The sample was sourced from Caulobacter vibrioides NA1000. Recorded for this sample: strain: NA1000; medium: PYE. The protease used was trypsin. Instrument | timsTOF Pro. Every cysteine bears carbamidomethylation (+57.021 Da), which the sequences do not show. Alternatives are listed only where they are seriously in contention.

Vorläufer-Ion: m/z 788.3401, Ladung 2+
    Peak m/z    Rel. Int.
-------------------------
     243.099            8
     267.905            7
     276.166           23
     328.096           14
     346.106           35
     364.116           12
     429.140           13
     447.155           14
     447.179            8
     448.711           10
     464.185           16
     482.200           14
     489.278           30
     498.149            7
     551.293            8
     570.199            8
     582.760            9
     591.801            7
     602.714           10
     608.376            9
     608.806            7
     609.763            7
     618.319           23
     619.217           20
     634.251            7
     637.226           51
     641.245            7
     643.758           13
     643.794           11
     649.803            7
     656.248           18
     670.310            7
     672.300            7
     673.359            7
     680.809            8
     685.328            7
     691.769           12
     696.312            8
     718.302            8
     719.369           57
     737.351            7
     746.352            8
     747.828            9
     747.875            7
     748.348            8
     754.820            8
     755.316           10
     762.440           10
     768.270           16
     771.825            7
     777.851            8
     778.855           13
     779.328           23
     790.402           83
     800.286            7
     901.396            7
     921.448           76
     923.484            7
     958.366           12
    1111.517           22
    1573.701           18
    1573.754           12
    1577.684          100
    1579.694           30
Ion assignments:
276.166	y2 +TR
489.278	y5 +GGV
618.319	y6 +E
719.369	y7 +T
790.402	y8 +A
921.448	y9 +M
1111.517	y10 +W[Trp->Kynurenin]
364.116	b3 +ESM[Oxidation]
958.366	b8
346.106	b3-H2O
447.155	b4-H2O
637.226	b5-H2O
768.270	b6-H2O
779.328	precursor-H2O++
Candidates, best first:
1. ESM[Oxidation]TW[Trp->Kynurenin]MATEGGVTR: fairly confident, 90%
Matched intensity: 45%
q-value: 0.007
Protein: Malonyl CoA-acyl carrier protein transacylase (CCNA_01746, A0A0H3C853)
Protein positions: 262-275
Protein's organism: Caulobacter vibrioides
Measured neutral mass: 1574.666 Da